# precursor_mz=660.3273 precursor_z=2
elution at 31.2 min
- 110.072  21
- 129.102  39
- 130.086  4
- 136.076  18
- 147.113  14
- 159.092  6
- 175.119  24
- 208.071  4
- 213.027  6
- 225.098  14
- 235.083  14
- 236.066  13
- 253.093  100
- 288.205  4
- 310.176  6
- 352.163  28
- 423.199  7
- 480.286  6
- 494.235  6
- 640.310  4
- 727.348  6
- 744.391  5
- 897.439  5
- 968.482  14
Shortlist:
1. DHVAAVSC[Carbamidomethyl]GLYK (confidence 50%)
2. DHVAAVSC[Carbamidomethyl]GIYK (confidence 50%)
Precursor neutral mass: 1318.640 Da
Interpreted peaks (first sequence):
- 110.072  21 [immonium H]
- 129.102  39 [y1-H2O]
- 130.086  4 [y1-NH3]
- 136.076  18 [immonium Y]
- 147.113  14 [y1]
- 159.092  6 [unassigned]
- 175.119  24 [unassigned]
- 208.071  4 [unassigned]
- 213.027  6 [unassigned]
- 225.098  14 [a2]
- 235.083  14 [b2-H2O]
- 236.066  13 [unassigned]
- 253.093  100 [b2]
- 288.205  4 [unassigned]
- 310.176  6 [y2]
- 352.163  28 [b3]
- 423.199  7 [b4]
- 480.286  6 [y4]
- 494.235  6 [b5]
- 640.310  4 [y5]
- 727.348  6 [y6]
- 744.391  5 [unassigned]
- 897.439  5 [y8]
- 968.482  14 [y9]

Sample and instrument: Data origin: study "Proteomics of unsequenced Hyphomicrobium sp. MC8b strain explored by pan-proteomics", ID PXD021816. Sample organism: Hyphomicrobium sp. MC8b. Recorded for this sample: strain: MC8b; material: cells; medium: mineral minimal medium; time: exponential phase; genome: PRJEB40967. The enzyme used for digestion was trypsin. Source instrument: Q Exactive HF.